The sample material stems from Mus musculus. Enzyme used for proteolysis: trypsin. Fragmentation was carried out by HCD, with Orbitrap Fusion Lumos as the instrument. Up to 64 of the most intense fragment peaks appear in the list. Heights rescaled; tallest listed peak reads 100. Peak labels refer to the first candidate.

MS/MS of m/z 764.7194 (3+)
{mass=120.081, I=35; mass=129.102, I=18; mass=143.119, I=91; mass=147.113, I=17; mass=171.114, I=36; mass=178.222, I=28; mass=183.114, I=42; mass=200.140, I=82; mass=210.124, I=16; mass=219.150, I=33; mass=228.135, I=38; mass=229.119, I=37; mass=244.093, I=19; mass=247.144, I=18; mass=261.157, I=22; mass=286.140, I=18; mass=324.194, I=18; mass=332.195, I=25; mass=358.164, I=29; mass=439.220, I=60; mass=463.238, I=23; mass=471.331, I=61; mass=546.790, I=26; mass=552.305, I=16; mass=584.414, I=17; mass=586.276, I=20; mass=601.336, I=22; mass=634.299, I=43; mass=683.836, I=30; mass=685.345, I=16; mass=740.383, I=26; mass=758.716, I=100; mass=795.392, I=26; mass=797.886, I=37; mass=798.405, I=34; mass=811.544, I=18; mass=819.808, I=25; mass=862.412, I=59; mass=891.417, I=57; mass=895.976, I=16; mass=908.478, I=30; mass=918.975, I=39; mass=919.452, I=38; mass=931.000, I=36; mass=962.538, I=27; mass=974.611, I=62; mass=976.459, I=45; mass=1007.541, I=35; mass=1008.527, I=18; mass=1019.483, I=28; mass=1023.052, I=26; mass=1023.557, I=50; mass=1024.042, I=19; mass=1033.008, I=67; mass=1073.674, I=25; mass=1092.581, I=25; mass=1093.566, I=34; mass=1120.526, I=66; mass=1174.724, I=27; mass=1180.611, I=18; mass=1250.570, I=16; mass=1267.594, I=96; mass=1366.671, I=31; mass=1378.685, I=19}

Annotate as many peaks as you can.
precursor-H2O³⁺ 758.716, y11 1267.594, a2 200.140, y18²⁺ 1033.008, y10 1120.526, b4-NH3 439.220, y15²⁺ 862.412, y8 891.417, y17²⁺ 976.459, y11²⁺ 634.299, b2 228.135, int LD 229.119, y14²⁺ 797.886, b9-H2O 1007.541, imm F 120.081, int VF-CO 219.150, y12 1366.671, b8-H2O 908.478, y12²⁺ 683.836, int DLE 358.164, y9 1019.483, y13²⁺ 740.383, b7-H2O 795.392, y3 332.195, y4 463.238, y2 261.157, b9-NH3 1008.527, y1-H2O 129.102, int VF 247.144, b3-NH3 324.194, y1 147.113, b5-NH3 552.305, b2-H2O 210.124, y11-NH3 1250.570

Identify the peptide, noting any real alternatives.
QVLDLEDLVFTQGSHFMANK
P(correct): 0.99

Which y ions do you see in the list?
y1, y2, y3, y4, y8, y9, y10, y11, y12, y13, y14, y15, y17 and y18.

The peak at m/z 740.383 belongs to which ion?
For m/z 740.383, the assignment is y13²⁺: the last 13 residues (LVFTQGSHFMANK), charge 2+.

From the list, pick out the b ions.
b2.